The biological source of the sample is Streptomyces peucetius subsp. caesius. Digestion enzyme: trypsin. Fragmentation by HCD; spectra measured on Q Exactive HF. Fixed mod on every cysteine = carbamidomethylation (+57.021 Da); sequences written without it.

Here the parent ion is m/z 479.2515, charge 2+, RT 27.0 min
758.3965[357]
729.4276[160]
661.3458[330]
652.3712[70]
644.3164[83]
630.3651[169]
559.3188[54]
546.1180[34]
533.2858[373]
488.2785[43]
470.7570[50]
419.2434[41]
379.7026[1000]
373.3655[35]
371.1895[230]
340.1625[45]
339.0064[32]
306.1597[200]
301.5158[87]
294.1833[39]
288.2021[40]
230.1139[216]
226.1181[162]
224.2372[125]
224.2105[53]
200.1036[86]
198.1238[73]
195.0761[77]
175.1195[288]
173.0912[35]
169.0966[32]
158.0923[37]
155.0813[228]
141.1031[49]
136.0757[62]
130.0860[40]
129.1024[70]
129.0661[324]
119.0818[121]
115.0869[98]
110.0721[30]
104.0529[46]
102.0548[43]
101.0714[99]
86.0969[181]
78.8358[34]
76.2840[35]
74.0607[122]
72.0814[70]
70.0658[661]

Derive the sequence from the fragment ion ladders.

Since the precursor at m/z 479.2515 has charge 2+, its neutral mass is 956.488 Da.

The y series is read from the C-terminus and starts from water plus a proton (19.018):
y1 175.1195: +156.1017 = R
y2 306.1597: +131.0402 = M
y3 419.2434: +113.0837 = L/I
y4 533.2858: +114.0424 = N
y5 661.3458: +128.0600 = Q
y6 758.3965: +97.0507 = P
Whole peptide (MH+) minus the last y ion: 199.10 = possibly A + Q (order not shown)

b series, reading in from the N-terminus, initial value a proton (1.007):
b 129.0661: +128.0588 = possibly Q, or A + G (order not shown)
b 200.1036: +71.0375 = A

Together the steps give {128.0588}APQNLMR, with each open stretch written as its mass. Leu and Ile weigh the same, so both are written L.

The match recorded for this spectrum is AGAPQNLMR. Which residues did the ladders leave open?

The gap of 128.0588 is AG, calculated 128.059.
The whole peptide comes to 956.486 Da, against 956.488 measured.

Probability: 99%
Ion assignments: 70.0658: imm(P), 86.0969: imm(L/I), 101.0714: a2, 104.0529: imm(M), 129.0661: b2, 141.1031: int(AP-CO), 158.0923: y1-NH3, 169.0966: int(AP), 175.1195: y1, 198.1238: int(PQ-CO), 200.1036: b3, 226.1181: int(PQ), 306.1597: y2, 340.1625: int(PQN), 371.1895: y6-NH3++, 379.7026: y6++, 419.2434: y3, 533.2858: y4, 644.3164: y5-NH3, 661.3458: y5, 758.3965: y6